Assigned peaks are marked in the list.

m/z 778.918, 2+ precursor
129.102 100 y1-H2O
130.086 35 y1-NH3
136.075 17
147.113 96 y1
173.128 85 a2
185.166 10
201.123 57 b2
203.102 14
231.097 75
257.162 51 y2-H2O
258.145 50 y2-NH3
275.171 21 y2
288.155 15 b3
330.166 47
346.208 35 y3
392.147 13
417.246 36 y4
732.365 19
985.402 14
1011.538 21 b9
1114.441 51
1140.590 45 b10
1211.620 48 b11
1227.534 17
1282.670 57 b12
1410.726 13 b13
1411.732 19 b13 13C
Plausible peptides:
* TVSPDRLELEAAQK (high)
Monoisotopic mass: 1555.8206 Da; Explained intensity: 74%; Bonds covered: 7 of 13; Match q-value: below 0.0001; Source protein: Importin subunit beta-1 (KPNB1, Q14974); Location: 10-23; Protein's organism: Homo sapiens; Precursor neutral mass: 1555.821 Da; Residues the ladder does not order: T1-V2, P4-L9

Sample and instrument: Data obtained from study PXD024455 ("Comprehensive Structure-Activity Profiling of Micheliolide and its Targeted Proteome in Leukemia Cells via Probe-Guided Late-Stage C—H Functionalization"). The sample originates from Homo sapiens. The sample: strain: M9-ENL1; material: cell lysate; extract: neutravidin pull-down with biotinylated micheliolide probe. Proteolysis: trypsin. How were the spectra acquired? On Q Exactive Plus, using HCD.